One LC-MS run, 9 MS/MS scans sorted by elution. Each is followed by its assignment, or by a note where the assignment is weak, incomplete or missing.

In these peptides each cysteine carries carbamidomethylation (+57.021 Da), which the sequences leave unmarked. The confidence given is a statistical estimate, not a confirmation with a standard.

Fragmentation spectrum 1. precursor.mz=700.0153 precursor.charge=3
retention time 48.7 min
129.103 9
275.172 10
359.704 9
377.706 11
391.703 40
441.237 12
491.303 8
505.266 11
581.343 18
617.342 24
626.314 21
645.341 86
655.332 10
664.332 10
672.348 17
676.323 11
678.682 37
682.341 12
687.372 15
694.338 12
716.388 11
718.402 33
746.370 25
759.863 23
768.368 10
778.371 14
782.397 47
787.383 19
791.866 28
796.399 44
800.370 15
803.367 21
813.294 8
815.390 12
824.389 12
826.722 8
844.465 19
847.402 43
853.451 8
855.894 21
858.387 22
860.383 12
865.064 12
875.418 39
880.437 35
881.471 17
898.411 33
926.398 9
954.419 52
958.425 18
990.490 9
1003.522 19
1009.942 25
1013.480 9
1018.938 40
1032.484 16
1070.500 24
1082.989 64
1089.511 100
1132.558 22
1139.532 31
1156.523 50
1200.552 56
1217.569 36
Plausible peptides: {"M(ox)REIVHVQGGQCGNQIGAK": "99%"}
Modified residues: oxidation on M1; Calculated mass: 2097.0208 Da; Backbone bonds with an ion: 10 of 18; Protein's organism: Toxoplasma gondii
Peaks accounted for: 129.103 (y1-H2O), 275.172 (y3), 391.703 (b6++), 441.237 (b7++), 505.266 (b8++), 581.343 (b5-CH4SO), 617.342 (a5), 626.314 (b11++), 645.341 (b5), 678.682 (p-CH4SO+++), 687.372 (y7), 694.338 (p-NH3+++), 718.402 (b6-CH4SO), 768.368 (y15-NH3++), 782.397 (b6), 791.866 (b14++), 847.402 (y8), 855.894 (b15++), 881.471 (b7), 1032.484 (y10), 1089.511 (y11), 1200.552 (y12-NH3), 1217.569 (y12)

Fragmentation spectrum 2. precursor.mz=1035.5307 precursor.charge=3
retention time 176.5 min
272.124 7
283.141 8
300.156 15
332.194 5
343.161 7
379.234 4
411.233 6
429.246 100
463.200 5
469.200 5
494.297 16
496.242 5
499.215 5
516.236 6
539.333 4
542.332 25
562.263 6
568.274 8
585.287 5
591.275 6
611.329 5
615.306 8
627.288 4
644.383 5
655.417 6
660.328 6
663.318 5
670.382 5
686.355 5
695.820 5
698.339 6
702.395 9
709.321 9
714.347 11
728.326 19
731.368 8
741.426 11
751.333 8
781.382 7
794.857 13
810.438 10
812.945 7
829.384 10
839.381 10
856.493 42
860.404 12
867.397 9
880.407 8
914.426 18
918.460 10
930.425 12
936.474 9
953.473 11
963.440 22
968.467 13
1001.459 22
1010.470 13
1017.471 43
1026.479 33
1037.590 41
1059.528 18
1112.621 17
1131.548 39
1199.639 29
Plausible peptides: {"GEIVNFAISEHVENAGTHSGDATLILPGQK": "90%"}
Modified residues: none; Calculated mass: 3103.5574 Da; Backbone bonds with an ion: 9 of 29; Protein's organism: Toxoplasma gondii
Peaks accounted for: 283.141 (internal PGQ), 300.156 (b3), 332.194 (y3), 343.161 (internal VEN), 411.233 (y4-H2O), 429.246 (y4), 496.242 (b5-NH3), 542.332 (y5), 655.417 (y6), 660.328 (b6), 714.347 (b7-NH3), 731.368 (b7), 953.473 (b18++), 1037.590 (y10-H2O), 1112.621 (y11), 1199.639 (y12)

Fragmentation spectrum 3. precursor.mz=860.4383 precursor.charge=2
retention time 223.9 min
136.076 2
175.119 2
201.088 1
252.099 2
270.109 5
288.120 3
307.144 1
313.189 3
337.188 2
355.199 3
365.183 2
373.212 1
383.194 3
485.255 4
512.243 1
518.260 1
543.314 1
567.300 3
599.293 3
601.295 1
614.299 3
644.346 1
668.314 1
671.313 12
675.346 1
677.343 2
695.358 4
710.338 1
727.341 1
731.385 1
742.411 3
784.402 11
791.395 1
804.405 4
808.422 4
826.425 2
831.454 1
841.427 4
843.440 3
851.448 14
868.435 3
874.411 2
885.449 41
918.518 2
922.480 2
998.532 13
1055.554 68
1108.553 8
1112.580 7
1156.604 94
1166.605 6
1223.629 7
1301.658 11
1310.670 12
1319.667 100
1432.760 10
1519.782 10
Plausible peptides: {"EASIYTGITLGEYFR": "99%"}
Modified residues: none; Calculated mass: 1718.8516 Da; Backbone bonds with an ion: 12 of 14; Protein's organism: Toxoplasma gondii
Peaks accounted for: 136.076 (imm Y), 175.119 (y1), 201.088 (b2), 270.109 (b3-H2O), 288.120 (b3), 373.212 (internal TGIT), 383.194 (b4-H2O), 485.255 (y3), 614.299 (y4), 671.313 (y5), 784.402 (y6), 885.449 (y7), 998.532 (y8), 1055.554 (y9), 1156.604 (y10), 1301.658 (y11-H2O), 1319.667 (y11), 1432.760 (y12), 1519.782 (y13)

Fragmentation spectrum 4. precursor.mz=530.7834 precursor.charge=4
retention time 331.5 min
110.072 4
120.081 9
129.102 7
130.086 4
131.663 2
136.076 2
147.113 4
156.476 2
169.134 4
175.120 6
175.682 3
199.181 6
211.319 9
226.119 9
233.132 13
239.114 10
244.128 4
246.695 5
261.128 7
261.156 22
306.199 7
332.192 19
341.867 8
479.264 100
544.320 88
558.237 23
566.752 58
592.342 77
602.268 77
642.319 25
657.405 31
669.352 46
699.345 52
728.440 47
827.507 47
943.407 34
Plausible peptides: {"M(ox)LNEDELRDAVLLIFANK": "90%"}
Modified residues: oxidation on M1; Calculated mass: 2119.0983 Da; Backbone bonds with an ion: 8 of 17; Protein's organism: Toxoplasma gondii
Peaks accounted for: 120.081 (imm F), 129.102 (y1-H2O), 130.086 (y1-NH3), 147.113 (y1), 233.132 (a2), 244.128 (y2-NH3), 261.128 (b2), 261.156 (y2), 332.192 (y3), 479.264 (y4), 558.237 (b9-NH3++), 566.752 (b9++), 592.342 (y5), 602.268 (b10++), 699.345 (b12-H2O++)

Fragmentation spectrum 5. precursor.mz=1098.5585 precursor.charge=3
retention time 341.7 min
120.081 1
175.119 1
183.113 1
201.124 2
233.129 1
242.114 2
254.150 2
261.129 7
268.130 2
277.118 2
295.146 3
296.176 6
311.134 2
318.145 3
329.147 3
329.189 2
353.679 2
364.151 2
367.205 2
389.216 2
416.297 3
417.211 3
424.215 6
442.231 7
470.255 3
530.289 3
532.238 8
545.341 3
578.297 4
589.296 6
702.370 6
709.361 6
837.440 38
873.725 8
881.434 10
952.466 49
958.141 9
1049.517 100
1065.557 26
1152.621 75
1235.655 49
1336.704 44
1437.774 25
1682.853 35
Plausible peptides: {"ISATSIFFESLPYGVDETTGLIDYEELRK": "90%"}
Modified residues: none; Calculated mass: 3292.6391 Da; Backbone bonds with an ion: 10 of 28; Protein's organism: Toxoplasma gondii
Peaks accounted for: 120.081 (imm F), 183.113 (b2-H2O), 201.124 (b2), 254.150 (b3-H2O), 277.118 (internal FE), 295.146 (internal FF), 318.145 (internal PYG), 364.151 (internal FES), 416.297 (y3), 417.211 (internal PYGV), 442.231 (b5-H2O), 532.238 (internal PYGVD), 545.341 (y4), 702.370 (b7-H2O), 837.440 (y6), 952.466 (y7), 1049.517 (y18++), 1065.557 (y8), 1235.655 (y10), 1336.704 (y11), 1437.774 (y12)

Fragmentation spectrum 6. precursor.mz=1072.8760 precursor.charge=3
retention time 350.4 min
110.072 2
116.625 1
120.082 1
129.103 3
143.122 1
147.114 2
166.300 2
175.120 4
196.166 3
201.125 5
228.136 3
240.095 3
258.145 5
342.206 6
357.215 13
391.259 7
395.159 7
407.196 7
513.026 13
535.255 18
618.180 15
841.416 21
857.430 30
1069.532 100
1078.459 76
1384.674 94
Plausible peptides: {"KDIPQCVDILSDILLNSTIDEEAVQMEK": "90%"}
Modified residues: only the fixed ones; Calculated mass: 3215.5941 Da; Backbone bonds with an ion: 8 of 27
Peaks accounted for: 129.103 (y1-H2O), 147.114 (y1), 201.125 (internal LS), 258.145 (y2-H2O), 357.215 (b3), 407.196 (y3), 535.255 (y4), 841.416 (b7), 1069.532 (b9), 1078.459 (y9), 1384.674 (b12)

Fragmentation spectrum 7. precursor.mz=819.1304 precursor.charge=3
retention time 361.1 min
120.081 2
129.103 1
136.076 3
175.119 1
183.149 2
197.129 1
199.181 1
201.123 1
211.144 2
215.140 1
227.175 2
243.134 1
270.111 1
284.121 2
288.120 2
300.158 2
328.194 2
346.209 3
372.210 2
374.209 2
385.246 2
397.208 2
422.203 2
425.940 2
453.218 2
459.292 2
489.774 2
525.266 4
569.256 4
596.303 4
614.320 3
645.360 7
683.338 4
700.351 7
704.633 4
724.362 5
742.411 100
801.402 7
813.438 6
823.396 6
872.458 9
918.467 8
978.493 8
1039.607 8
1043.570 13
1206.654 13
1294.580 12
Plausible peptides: {"GTEIGELILLPIYSTLPGELQAK": "90%"}
Modified residues: none; Calculated mass: 2454.3621 Da; Backbone bonds with an ion: 10 of 22; Protein's organism: Toxoplasma gondii
Peaks accounted for: 129.103 (y1-H2O), 136.076 (imm Y), 183.149 (internal LP-CO), 197.129 (internal TL-H2O), 199.181 (internal LI-CO), 201.123 (y2-NH3), 211.144 (internal LP), 215.140 (internal TL), 227.175 (internal LI), 243.134 (internal EI), 270.111 (b3-H2O), 288.120 (b3), 300.158 (internal EIG), 346.209 (y3), 374.209 (internal PIY), 397.208 (internal LPGE), 459.292 (y4), 525.266 (internal PGELQ), 569.256 (b6-H2O), 596.303 (internal PGELQA), 645.360 (y6), 700.351 (b7), 742.411 (y7), 813.438 (b8), 1039.607 (b10), 1043.570 (y10), 1206.654 (y11)

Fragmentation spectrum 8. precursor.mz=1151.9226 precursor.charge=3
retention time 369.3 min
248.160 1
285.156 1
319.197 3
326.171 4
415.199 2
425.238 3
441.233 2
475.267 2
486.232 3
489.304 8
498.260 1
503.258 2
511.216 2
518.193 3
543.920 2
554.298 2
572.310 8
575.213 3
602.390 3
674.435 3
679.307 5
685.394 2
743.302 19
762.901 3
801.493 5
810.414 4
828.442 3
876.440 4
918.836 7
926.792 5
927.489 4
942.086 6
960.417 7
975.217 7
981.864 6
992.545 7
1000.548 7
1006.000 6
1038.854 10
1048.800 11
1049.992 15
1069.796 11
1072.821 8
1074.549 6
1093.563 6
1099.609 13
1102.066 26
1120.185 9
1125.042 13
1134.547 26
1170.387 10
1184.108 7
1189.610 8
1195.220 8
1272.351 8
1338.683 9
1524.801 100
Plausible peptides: {"QGVFAPIDVFIPAGPTGM(ox)DPGSTSFFQALGIATK": "90%"}
Modified residues: oxidation on M18; Calculated mass: 3452.7326 Da; Backbone bonds with an ion: 11 of 33; Protein's organism: Toxoplasma gondii
Peaks accounted for: 248.160 (y2), 285.156 (b3), 319.197 (y3), 326.171 (internal PID), 415.199 (b4-NH3), 425.238 (internal PIDV), 475.267 (a5), 486.232 (b5-NH3), 489.304 (y5), 503.258 (b5), 518.193 (internal PTGM(ox)D), 572.310 (internal PIDVF), 602.390 (y6), 685.394 (internal PIDVFI), 762.901 (y15++), 801.493 (y8), 810.414 (b8-H2O), 927.489 (b9), 1049.992 (y21++), 1074.549 (b10), 1125.042 (y23-H2O++), 1338.683 (b13-NH3), 1524.801 (y15)

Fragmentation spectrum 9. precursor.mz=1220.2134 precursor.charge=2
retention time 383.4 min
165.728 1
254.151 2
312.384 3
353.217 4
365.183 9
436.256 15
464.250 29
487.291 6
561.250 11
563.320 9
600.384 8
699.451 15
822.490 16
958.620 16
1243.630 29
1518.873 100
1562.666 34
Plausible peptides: {"EPVGVVAGIVPWNYPLYLLVLK": "60%"}
Peaks accounted for: 254.151 (internal PVG), 353.217 (internal PVGV), 365.183 (b4-H2O), 464.250 (b5-H2O), 487.291 (internal PLYL), 561.250 (internal PWNY), 563.320 (b6-H2O), 958.620 (y8), 1518.873 (y12)

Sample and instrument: Organisms in this study: Homo sapiens and Toxoplasma gondii RH. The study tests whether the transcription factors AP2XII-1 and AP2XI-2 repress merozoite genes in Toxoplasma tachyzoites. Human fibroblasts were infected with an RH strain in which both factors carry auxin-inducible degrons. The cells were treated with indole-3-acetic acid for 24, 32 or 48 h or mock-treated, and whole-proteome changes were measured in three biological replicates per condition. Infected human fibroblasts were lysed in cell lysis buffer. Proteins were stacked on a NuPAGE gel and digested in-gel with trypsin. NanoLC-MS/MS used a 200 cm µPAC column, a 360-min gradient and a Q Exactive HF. Experimental condition: strain: RH AP2XII-1 mAID / AP2XI-2 mAID; material: infected human foreskin fibroblast cells; genotype: AP2XII-1 and AP2XI-2 conditional double knockdown (auxin-inducible degron); treatment: indole-3-acetic acid (AP2 depletion); time: 48 h; medium: DMEM with 10% fetal bovine serum. The peptides result from digestion with trypsin. Measured on Q Exactive HF.